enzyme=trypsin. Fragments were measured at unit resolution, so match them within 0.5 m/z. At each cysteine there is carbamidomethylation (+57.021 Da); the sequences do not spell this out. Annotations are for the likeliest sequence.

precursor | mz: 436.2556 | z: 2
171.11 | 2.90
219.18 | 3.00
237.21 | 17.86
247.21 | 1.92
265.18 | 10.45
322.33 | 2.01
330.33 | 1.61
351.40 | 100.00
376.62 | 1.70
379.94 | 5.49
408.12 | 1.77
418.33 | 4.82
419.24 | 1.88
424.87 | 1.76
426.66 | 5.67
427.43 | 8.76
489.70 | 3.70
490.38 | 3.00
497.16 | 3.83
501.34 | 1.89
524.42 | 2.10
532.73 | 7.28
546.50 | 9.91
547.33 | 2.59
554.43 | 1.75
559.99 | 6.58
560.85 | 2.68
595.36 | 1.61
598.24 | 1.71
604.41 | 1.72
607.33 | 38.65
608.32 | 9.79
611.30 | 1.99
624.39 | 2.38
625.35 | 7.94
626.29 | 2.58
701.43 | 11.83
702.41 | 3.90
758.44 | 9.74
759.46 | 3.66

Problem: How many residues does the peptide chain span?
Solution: Its length is 8 residues.

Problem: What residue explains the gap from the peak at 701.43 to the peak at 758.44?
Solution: gap=57.01; residue=glycine (G); residue mass=57.02

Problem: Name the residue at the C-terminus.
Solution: Lysine, symbol K.

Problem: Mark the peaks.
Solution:
418.33 y4
701.43 y6
351.40 y6^2+
758.44 y7
379.94 y7^2+
171.11 b2
624.39 b6
427.43 prec-H2O^2+
419.24 y4 M+1
702.41 y6 M+1
759.46 y7 M+1

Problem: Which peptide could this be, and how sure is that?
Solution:
* LGPWGITK: confident, 99%

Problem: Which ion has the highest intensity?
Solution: m/z 351.40 is identified as y6^2+, representing the last 6 residues (PWGITK), charge 2+.

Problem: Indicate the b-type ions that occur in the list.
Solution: b2 and b6.